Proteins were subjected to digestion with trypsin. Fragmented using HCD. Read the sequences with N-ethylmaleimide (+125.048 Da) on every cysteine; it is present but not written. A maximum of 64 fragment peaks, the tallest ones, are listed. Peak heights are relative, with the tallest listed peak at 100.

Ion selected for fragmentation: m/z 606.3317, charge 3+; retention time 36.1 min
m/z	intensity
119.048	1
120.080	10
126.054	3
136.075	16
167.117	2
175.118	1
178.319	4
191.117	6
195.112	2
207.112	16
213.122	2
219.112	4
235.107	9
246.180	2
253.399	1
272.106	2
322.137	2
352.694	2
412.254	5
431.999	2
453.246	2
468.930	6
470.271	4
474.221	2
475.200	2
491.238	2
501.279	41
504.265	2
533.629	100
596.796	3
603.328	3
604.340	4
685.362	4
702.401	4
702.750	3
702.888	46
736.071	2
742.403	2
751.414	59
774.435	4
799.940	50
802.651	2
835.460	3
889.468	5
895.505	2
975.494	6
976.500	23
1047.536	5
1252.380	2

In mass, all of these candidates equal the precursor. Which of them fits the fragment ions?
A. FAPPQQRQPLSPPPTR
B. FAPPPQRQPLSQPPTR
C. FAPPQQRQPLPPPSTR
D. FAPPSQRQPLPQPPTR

Candidate B.

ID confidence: near certain
Peak assignments:
- y1, 175.118
- y4, 470.271
- y6, 685.362
- y8, 895.505
- y12^2, 702.888
- y13^2, 751.414
- y13^3, 501.279
- y14^2, 799.940
- y14^3, 533.629
- y15^2, 835.460
- b2, 219.112
- y4-NH3, 453.246
- y13-H2O^2, 742.403
- a2, 191.117
- int PP-CO, 167.117
- int PP, 195.112
- imm. F, 120.080